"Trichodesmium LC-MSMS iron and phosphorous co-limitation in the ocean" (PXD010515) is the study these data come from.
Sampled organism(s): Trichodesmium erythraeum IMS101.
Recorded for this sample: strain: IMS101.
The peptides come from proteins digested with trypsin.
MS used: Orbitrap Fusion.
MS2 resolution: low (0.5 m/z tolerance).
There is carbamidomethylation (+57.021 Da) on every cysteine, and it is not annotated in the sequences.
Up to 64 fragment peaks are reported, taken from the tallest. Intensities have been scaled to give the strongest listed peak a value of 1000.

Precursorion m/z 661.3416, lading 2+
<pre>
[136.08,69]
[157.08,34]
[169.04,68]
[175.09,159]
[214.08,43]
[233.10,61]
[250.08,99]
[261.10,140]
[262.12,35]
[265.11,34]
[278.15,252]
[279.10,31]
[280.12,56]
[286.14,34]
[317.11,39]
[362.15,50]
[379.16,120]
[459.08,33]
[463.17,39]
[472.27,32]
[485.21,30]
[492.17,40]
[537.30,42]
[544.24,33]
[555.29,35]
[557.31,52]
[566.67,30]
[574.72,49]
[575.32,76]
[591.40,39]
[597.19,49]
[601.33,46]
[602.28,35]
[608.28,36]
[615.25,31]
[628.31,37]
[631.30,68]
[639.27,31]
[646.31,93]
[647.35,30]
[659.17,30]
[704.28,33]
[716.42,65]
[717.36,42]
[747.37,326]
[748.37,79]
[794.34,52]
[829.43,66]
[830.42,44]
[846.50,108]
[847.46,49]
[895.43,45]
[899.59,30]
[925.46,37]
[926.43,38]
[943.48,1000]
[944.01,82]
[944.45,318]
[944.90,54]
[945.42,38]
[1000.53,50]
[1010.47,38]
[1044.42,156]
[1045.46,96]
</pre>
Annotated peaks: 175.09 y1; 646.31 y6; 747.37 y7; 846.50 y8; 943.48 y9; 472.27 y9++; 1044.42 y10; 278.15 b2; 379.16 b3; 157.08 y1-H2O; 628.31 y6-H2O; 829.43 y8-NH3; 925.46 y9-H2O; 261.10 b2-NH3; 362.15 b3-NH3; 250.08 a2; 136.08 imm Y; 647.35 y6 isotope; 748.37 y7 isotope; 830.42 y8-NH3 isotope; 847.46 y8 isotope; 1045.46 y10 isotope
What it could be:
1. NYTPVTASVVDR (prob. 0.99)
Elemental formula: C57H92N16O20 | Calculated mass: 1320.6674 Da | Precursor mass error: +1.0 ppm | Matched intensity: 59% | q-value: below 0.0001 | Protein match: Light-independent protochlorophyllide reductase subunit B (chlB, Q10Y17) | Location: 51-62 | Order not shown by the fragments: N1-Y2, A7-D11